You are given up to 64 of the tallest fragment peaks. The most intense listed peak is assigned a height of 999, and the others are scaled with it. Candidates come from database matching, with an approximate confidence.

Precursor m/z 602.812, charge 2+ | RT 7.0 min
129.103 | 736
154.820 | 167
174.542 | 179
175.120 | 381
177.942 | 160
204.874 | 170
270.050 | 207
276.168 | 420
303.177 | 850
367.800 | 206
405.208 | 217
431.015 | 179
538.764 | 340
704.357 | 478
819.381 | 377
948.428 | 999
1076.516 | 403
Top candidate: KKEDALN(deam)ETR
P(correct): 0.98
Modified residues: deamidation on N7
Molecular formula: C49H85N15O20
Matched intensity: 56%
Backbone bonds with an ion: 7 of 9
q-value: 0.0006
Protein: Clusterin (CLU, P10909)
Residues: 80-89
Taxon: Homo sapiens
Measured neutral mass: 1203.609 Da
Fragment matches:
175.120: y_1
276.168: y_2
405.208: y_3
538.764: y_9++
704.357: y_6
819.381: y_7
948.428: y_8
1076.516: y_9

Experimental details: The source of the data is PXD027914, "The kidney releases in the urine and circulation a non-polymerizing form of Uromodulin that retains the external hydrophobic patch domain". Organism: Homo sapiens. Sample details: material: urine; method: Orbitrap Exploris 480, FAIMS 3 compensation voltages, 180 min gradient. Protease: trypsin. Fragment ions were generated by HCD.